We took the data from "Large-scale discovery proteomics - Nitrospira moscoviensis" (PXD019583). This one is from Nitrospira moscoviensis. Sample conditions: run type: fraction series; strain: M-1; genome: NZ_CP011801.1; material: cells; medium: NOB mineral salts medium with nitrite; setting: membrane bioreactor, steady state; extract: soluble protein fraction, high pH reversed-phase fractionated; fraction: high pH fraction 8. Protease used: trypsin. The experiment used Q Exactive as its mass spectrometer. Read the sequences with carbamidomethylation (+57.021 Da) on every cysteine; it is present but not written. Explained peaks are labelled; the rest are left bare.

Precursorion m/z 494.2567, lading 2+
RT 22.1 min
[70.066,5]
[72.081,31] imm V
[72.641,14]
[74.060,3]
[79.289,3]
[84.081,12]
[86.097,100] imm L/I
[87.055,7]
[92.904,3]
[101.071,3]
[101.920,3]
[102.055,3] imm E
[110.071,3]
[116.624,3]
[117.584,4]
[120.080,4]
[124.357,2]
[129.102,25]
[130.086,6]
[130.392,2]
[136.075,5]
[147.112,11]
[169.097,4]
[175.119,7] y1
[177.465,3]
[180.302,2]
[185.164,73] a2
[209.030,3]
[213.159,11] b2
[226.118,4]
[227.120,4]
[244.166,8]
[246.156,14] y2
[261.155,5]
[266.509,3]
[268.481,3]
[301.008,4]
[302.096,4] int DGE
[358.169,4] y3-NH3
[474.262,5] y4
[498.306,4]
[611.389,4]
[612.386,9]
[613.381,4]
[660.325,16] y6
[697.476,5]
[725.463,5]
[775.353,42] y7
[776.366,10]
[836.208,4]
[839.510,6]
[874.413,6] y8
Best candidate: LVDGEVEAR
Reliability: 99%
Chemical formula: C41H70N12O16; Calculated monoisotopic mass: 986.5033 Da; Mass error: -4.5 ppm; Protein match: Homoserine dehydrogenase (hom, A0A0K2GJN8); Protein positions: 255-263; Protein's organism: Nitrospira moscoviensis; Observed mass: 986.499 Da